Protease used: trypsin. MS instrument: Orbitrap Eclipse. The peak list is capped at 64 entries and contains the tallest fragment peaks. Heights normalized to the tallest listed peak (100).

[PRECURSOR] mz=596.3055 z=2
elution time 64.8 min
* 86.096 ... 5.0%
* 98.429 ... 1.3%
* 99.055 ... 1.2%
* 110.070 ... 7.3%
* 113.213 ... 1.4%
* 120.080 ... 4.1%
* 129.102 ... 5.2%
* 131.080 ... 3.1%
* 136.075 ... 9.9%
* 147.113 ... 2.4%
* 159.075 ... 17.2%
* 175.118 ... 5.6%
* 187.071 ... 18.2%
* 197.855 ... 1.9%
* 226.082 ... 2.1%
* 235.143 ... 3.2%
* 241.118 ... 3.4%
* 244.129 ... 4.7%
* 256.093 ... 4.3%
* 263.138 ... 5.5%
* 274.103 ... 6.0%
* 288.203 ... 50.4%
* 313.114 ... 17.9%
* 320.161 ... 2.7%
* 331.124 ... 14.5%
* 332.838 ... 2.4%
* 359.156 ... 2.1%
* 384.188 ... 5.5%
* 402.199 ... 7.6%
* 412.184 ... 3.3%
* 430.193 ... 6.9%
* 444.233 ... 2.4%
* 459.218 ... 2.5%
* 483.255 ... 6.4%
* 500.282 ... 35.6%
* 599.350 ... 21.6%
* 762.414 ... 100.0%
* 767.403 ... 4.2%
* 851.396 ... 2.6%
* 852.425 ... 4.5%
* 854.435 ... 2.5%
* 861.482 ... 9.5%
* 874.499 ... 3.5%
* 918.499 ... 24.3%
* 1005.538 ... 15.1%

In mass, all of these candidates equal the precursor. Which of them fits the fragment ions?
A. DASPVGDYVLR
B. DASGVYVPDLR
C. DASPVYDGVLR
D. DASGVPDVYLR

The answer is B.

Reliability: very strong
Identified fragments:
86.096 immonium L/I
136.075 immonium Y
159.075 a2
175.118 y1
187.071 b2
235.143 internal VY-28
244.129 internal SGV
256.093 b3-18
263.138 internal VY
274.103 b3
288.203 y2
313.114 b4-18
320.161 internal GVY
331.124 b4
402.199 a5
412.184 b5-18
430.193 b5
483.255 y4-17
500.282 y4
599.350 y5
762.414 y6
861.482 y7
918.499 y8
1005.538 y9